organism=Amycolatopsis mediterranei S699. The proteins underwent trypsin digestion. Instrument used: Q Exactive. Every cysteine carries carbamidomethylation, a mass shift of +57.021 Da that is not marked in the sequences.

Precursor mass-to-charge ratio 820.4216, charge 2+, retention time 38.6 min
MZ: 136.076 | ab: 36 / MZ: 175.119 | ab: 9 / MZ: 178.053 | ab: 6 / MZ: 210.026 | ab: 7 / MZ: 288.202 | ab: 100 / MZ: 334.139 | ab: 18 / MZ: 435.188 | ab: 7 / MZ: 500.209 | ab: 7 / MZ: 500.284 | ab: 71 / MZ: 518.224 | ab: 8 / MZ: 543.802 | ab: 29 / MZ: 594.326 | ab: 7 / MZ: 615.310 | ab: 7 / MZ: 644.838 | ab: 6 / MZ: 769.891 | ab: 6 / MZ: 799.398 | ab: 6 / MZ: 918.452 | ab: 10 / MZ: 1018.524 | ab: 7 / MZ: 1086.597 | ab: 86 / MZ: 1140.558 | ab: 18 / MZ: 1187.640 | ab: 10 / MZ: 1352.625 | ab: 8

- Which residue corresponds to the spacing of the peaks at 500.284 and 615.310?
  The match is aspartate (D): gap 115.026, residue mass 115.027.

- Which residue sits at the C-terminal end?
  R = arginine.

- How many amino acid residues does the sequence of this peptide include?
  Peptide length = 14 residues.

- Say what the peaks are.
  y1: 175.119
y2: 288.202
y4: 500.284
y5: 615.310
y9: 1086.597
y9 2+: 543.802
y10: 1187.640
y10 2+: 594.326
y11 2+: 644.838
y13 2+: 769.891
b10: 1140.558
b12: 1352.625
b3-H2O: 334.139
b4-H2O: 435.188
Imm-Y: 136.076

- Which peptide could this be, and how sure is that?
  TSYTTPFVKDPDLR
Confidence in the match: 0.99
Alternatives: none found

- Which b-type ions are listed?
  b10 and b12.

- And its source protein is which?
  Phosphoserine aminotransferase (serC, A0A9R0P6B8), residues 292 to 305.

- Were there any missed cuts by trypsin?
  The count is 1, after K9.

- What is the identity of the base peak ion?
  m/z 288.202 corresponds to y2, i.e. the last 2 residues (LR), charge 1+.